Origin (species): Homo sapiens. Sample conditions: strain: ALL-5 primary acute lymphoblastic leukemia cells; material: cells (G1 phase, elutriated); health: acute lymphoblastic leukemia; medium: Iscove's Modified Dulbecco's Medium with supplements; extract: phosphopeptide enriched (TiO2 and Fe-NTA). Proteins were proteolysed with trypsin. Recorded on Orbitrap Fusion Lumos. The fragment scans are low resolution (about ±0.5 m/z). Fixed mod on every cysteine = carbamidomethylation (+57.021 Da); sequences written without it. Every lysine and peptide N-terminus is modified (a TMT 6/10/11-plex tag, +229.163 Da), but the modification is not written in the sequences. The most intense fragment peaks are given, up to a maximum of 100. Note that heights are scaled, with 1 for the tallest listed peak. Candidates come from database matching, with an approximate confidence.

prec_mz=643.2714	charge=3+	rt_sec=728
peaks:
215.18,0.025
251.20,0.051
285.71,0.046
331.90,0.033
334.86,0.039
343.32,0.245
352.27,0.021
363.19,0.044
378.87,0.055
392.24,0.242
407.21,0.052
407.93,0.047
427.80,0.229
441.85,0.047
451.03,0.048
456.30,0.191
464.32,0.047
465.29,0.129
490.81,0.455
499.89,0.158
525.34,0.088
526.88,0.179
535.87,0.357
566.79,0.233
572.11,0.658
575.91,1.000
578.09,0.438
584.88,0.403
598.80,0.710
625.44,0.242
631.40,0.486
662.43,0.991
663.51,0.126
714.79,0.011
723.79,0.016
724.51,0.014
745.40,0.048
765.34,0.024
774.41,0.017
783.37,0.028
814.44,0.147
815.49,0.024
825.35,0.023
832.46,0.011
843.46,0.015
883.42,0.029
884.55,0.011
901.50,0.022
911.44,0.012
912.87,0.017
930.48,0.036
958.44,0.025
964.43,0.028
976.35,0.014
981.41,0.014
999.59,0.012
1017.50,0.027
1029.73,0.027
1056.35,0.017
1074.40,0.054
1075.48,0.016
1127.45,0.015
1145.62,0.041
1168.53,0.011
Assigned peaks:
363.19  y3
464.32  y4
662.43  y6
331.90  y6 2+
843.46  y7
930.48  y8
1017.50  y9
1074.40  y10
1145.62  y11
251.20  b2 2+
334.86  b3 2+
392.24  b4 2+
427.80  b5 2+
456.30  b6 2+
499.89  b7 2+
745.40  y7-H3PO4
825.35  y7-H2O
832.46  y8-H3PO4
285.71  b3-H3PO4 2+
765.34  b4-H2O
343.32  b4-H3PO4 2+
378.87  b5-H3PO4 2+
407.21  b6-H3PO4 2+
451.03  b7-H3PO4 2+
490.81  b7-H2O 2+
1168.53  b9-H3PO4
584.88  b9-H3PO4 2+
883.42  a6
663.51  y6 iso1
1075.48  y10 iso1
Peptide candidates:
  RDS[Phospho]DAGSST[Phospho]PTTSTR	0.95
PTMs: phosphorylation on S3 and phosphorylation on T9; Theoretical neutral mass: 1926.7924 Da; Share of listed intensity explained: 42%; Cleavages seen: 10 of 14; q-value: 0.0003; Protein match: SWI/SNF-related matrix-associated actin-dependent regulator of chromatin subfamily A member 4 (SMARCA4, P51532); Position in protein: 1415-1429; Species: Homo sapiens; Observed mass: 1926.792 Da; Order not shown by the fragments: R1-D2, P10-T11, S13-R15